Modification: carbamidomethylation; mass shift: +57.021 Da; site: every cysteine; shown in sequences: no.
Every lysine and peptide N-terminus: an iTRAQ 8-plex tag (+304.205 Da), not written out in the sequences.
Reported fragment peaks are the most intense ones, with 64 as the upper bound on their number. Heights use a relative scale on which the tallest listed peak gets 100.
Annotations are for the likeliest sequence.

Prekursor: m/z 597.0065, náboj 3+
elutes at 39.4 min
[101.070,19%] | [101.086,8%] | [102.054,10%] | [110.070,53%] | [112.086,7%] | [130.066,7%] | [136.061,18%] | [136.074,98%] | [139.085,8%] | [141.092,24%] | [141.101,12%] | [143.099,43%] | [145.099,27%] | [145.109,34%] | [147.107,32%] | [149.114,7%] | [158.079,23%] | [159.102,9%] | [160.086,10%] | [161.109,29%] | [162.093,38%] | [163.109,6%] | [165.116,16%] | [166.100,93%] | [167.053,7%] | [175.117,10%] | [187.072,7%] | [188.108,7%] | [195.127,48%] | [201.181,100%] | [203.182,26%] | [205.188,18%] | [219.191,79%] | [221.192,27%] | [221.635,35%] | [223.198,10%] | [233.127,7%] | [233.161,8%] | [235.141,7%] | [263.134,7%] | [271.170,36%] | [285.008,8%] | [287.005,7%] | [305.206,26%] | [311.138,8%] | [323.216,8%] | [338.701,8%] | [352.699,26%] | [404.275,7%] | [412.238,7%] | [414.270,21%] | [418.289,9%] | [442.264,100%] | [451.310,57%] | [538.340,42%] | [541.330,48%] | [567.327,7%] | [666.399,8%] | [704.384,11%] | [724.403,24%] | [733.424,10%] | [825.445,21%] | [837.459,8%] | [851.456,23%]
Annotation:
  451.310 y1 +K
  538.340 y2 +S
  724.403 y4 +GE
  825.445 y5 +T
  442.264 b1 +H
  221.635 b1^2
  541.330 b2 +V
  271.170 b2^2
  704.384 b3 +Y
  352.699 b3^2
  851.456 b4 +F
  414.270 a1
  102.054 Imm-E
  110.070 Imm-H
  136.074 Imm-Y
  305.206 whole tag
Sequences that fit: {"HVYFITGESK": 0.99}
PTMs: only the fixed ones | Formula: C69[13C]14H129N19[15N]2O22 | Theoretical neutral mass: 1788.0031 Da | Intensity explained: 40% | Backbone bonds with an ion: 8 of 9 | Protein's organism: Drosophila melanogaster | Order not fixed by the main ion series: G7-E8

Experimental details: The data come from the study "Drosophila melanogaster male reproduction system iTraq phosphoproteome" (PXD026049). The sample material stems from Drosophila melanogaster. Sample conditions: material: male reproductive system (testis, accessory gland, ejaculatory duct, ejaculatory bulb); extract: TiO2 phosphopeptide enrichment; mixed conditions: Wolbachia wMel-infected and uninfected males, 3 replicates each. Proteolytic enzyme: trypsin. Spectra were acquired by HCD fragmentation; the instrument was Q Exactive HF.